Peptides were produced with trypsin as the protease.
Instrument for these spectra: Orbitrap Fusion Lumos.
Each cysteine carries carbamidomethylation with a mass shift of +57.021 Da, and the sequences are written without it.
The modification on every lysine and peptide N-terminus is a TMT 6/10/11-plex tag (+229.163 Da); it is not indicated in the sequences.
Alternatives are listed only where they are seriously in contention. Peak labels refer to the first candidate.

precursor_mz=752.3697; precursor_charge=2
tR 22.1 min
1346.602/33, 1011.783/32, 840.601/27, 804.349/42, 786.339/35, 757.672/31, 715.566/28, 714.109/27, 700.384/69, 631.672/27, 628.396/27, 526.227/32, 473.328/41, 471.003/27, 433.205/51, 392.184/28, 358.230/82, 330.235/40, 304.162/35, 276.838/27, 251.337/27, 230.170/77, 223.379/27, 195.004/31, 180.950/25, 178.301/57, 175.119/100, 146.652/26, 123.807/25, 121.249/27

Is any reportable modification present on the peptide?
Negative.

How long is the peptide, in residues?
The peptide is 10 residues long.

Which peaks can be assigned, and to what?
175.119 -> y1 | 304.162 -> y2 | 433.205 -> y3 | 804.349 -> y6 | 358.230 -> b1 | 700.384 -> b4 | 786.339 -> y6-H2O | 330.235 -> a1 | 230.170 -> whole tag

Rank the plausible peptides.
#1 QLNDQQDEER | high, 99%

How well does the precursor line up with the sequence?
Error +5.6 ppm vs. calculated m/z 752.3655.

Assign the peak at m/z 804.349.
At m/z 804.349: y6, corresponding to the last 6 residues (QQDEER), charge 1+.